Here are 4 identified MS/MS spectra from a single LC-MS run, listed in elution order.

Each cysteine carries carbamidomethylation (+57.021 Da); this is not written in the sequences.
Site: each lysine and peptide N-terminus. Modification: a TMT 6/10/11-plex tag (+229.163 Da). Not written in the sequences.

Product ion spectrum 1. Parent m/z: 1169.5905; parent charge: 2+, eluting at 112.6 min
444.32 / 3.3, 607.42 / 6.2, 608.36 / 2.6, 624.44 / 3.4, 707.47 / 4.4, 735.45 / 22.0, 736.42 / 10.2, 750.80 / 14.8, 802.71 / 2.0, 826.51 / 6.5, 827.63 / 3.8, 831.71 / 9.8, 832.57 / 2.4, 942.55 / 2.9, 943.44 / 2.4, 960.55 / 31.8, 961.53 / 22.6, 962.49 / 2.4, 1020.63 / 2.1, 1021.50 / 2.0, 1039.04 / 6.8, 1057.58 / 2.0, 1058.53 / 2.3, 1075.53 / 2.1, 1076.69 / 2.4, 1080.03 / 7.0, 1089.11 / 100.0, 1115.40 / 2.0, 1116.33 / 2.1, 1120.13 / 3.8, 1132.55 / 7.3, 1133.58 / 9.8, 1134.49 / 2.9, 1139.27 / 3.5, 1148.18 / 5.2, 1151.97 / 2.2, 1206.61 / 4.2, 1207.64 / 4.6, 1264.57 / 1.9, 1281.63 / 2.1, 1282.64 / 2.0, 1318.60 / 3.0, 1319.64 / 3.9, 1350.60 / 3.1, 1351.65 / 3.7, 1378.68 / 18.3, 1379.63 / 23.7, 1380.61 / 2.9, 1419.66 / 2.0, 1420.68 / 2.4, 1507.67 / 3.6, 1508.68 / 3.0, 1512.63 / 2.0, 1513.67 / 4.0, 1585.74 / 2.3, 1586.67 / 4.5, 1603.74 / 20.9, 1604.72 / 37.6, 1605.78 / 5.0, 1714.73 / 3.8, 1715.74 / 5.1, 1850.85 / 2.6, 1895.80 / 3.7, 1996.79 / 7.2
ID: ITYQPSTGEGN(deam)EQTITVGGR
Est. probability: 0.99
Precursor neutral mass: 2337.166 Da
Assignments: b2 (444.32) | b3 (607.42) | b3 isotope (608.36) | a4 (707.47) | b4 (735.45) | b4 isotope (736.42) | y8 (831.71) | y9-H2O (942.55) | y9 (960.55) | y9 isotope (961.53) | b7 (1020.63) | y10-H2O (1057.58) | y10-NH3 (1058.53) | y10 (1075.53) | y11 (1132.55) | b9 (1206.61) | y13 (1318.60) | a11 (1350.60) | b11 (1378.68) | y14 (1419.66) | b12 (1507.67) | b12 isotope (1508.68) | y16-H2O (1585.74) | y16-NH3 (1586.67) | y16 (1603.74) | y17-NH3 (1714.73) | y17-NH3 isotope (1715.74)

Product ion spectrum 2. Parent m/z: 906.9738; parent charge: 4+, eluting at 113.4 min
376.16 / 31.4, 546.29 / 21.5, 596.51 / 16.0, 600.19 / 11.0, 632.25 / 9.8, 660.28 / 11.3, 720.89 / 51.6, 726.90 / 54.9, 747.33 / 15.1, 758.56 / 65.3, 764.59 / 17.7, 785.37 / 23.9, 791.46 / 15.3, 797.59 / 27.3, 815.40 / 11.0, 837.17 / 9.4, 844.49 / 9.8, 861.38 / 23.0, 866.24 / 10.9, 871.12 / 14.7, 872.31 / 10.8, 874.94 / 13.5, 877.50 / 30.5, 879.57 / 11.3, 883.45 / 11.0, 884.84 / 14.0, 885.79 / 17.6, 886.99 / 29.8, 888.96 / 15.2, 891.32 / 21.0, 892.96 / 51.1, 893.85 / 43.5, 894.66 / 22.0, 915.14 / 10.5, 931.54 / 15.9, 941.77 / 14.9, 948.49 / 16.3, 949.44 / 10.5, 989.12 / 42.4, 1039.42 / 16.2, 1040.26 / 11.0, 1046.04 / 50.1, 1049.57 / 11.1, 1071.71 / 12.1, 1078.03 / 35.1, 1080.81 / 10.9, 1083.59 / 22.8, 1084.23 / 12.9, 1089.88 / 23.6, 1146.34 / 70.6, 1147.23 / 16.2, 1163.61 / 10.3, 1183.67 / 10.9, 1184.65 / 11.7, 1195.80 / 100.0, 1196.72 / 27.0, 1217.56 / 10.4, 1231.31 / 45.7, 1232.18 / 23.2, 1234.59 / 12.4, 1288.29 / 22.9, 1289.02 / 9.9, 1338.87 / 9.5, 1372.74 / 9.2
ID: AGVEAGAPPGRAPDQEETNTLVANTSNSNGLK via the M+1 peak
Est. probability: 0.98
Precursor neutral mass: 3623.866 Da (M+1 peak)
Assignments: y1 (376.16) | y3 (546.29) | b12++ (632.25) | y4 (660.28) | y5 (747.33) | b7 (785.37) | y6-NH3 (844.49) | y6 (861.38) | b17++ (931.54) | y7 (948.49) | y7 isotope (949.44) | b19++ (1039.42) | y8 (1049.57) | b20++ or y30+++ (1089.88) | b21++ (1146.34) | y9 (1163.61) | b22++ (1195.80) | y10-NH3 (1217.56) | b23++ (1231.31) | y10 (1234.59) | b24++ (1288.29) | b25++ (1338.87)

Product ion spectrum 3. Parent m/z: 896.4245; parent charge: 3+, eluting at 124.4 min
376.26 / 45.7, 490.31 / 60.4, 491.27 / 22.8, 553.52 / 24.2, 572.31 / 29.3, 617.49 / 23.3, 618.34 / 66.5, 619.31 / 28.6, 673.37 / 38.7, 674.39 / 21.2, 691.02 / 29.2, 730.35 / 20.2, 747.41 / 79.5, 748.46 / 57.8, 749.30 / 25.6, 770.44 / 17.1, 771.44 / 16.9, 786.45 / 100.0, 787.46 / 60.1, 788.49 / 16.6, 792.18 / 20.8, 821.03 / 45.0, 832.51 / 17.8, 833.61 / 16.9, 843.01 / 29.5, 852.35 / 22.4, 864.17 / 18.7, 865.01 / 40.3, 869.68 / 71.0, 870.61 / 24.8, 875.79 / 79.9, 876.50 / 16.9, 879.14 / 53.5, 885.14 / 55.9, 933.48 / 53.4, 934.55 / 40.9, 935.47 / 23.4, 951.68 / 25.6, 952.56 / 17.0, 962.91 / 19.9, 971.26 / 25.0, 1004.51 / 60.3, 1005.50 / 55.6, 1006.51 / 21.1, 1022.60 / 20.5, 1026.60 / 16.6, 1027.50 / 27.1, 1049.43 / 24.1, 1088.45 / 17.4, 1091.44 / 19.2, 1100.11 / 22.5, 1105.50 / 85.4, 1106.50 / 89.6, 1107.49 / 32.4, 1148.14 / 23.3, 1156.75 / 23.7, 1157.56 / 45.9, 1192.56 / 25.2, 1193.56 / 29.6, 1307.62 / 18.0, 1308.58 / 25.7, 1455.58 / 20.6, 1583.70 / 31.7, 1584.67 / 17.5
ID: DNLTLW(diox)TSDM(ox)QGDGEEQNK
Est. probability: 0.90
Precursor neutral mass: 2686.252 Da
Assignments: y1 (376.26) | y2 (490.31) | y2 isotope (491.27) | y8++ or b7++ (553.52) | b3 (572.31) | y9++ (617.49) | y3 (618.34) | y3 isotope (619.31) | b4 (673.37) | b4 isotope (674.39) | y10++ (691.02) | y4-NH3 (730.35) | y4 (747.41) | b5 (786.45) | b5 isotope (787.46) | y12++ or b11++ (792.18) | y5 (876.50) | y6 (933.48) | y6 isotope (934.55) | y14++ (951.68) | b15++ (971.26) | b6 (1004.51) | b16-H2O++ (1026.60) | y16-H2O++ (1049.43) | y8-NH3 or b7-NH3 (1088.45) | y8 (1105.50) | b18++ (1156.75) | b8 (1192.56) | b9 (1307.62)

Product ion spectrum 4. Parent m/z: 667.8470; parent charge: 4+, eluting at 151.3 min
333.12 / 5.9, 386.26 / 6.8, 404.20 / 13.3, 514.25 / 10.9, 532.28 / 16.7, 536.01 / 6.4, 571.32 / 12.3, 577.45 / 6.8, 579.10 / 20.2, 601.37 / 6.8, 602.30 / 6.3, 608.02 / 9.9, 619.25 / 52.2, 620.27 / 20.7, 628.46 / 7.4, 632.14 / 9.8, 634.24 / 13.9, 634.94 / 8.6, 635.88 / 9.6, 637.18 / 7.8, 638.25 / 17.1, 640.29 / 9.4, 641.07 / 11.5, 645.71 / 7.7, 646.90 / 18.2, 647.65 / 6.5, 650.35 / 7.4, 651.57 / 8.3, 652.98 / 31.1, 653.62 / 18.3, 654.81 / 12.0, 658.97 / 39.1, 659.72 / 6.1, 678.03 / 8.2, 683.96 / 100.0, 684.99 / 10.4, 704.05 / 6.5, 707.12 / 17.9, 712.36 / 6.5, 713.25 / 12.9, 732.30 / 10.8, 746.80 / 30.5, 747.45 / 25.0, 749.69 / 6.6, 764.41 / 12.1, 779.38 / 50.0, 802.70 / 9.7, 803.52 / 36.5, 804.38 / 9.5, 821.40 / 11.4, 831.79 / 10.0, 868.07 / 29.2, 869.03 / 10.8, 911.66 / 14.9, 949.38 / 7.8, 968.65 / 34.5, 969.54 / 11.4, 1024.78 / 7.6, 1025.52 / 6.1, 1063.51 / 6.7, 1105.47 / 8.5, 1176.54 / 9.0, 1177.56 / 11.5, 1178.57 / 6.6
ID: EVVEFYRDPQLESNLSQAASR via the M+1 peak
Est. probability: 0.95
Precursor neutral mass: 2667.359 Da (M+1 peak)
Assignments: y3 (333.12) | y4-H2O (386.26) | y4 (404.20) | y5-H2O (514.25) | y5 (532.28) | y6-H2O (601.37) | y6 (619.25) | y6 isotope (620.27) | b8++ (634.24) | y7 (732.30) | b10++ (746.80) | b11++ (803.52) | b12++ (868.07) | b13++ (911.66) | b14++ (968.65) | y19++ (1105.47)

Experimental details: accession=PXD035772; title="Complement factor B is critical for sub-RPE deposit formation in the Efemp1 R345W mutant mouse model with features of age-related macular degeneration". Organism of origin: Mus musculus. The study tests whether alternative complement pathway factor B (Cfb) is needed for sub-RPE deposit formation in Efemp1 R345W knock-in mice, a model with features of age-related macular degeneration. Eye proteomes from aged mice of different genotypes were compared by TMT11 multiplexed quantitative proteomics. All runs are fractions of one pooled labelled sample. The sample was digested using trypsin. Mass spectrometer: Orbitrap Fusion Lumos. Fragmentation method: CID. Expect fragment mass errors of up to 0.5 m/z.